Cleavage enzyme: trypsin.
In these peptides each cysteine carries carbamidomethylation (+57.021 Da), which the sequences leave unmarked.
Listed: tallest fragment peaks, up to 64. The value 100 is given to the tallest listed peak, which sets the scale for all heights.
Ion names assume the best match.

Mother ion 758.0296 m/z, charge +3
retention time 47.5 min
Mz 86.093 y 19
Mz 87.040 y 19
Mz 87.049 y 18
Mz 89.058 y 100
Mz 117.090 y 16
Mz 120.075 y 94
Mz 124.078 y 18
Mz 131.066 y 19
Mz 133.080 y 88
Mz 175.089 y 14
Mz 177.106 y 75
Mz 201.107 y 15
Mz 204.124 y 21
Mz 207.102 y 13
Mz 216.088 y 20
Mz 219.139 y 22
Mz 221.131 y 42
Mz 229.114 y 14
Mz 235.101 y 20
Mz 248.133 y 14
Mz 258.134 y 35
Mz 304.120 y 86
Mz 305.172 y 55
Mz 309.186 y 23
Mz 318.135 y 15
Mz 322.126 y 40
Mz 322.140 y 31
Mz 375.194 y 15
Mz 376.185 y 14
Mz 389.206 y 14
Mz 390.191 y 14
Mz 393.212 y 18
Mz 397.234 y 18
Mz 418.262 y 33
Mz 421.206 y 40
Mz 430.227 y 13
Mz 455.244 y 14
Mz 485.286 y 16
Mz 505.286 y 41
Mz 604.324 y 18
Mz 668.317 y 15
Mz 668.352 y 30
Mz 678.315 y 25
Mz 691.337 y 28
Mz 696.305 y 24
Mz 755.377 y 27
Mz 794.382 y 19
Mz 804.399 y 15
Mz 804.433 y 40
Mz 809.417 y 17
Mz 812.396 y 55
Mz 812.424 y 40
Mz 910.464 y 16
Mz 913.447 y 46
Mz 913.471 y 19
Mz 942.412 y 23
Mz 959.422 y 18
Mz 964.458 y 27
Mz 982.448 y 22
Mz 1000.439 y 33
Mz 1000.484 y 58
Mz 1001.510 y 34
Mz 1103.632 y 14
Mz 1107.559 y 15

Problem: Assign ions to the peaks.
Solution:
y4: 505.286
y5: 668.352
y6: 755.377
y7: 812.396
y8: 913.447
y9: 1000.484
b3: 322.140
b4: 421.206
b7: 809.417
b8: 910.464
y2-NH3²⁺: 131.066
y7-H2O: 794.382
y9-H2O: 982.448
b6-H2O: 678.315
b10-H2O: 1107.559
a4: 393.212
int(LTNT): 430.227

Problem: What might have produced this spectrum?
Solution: SSFVQFLTNTFSTGSYNLMK
Probability: 99%

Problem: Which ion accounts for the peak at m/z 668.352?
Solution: Ion y5 is the peak at m/z 668.352: the last 5 residues (YNLMK), charge 1+.

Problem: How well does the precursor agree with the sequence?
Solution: The calculated m/z equals 758.0367; accordingly, the error equals -9.3 ppm.

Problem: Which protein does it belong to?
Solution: Cag pathogenicity island protein (cagA, Q8KZH4, Helicobacter pylori), residues 1139 to 1158.

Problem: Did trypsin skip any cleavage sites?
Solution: Missed sites: 0.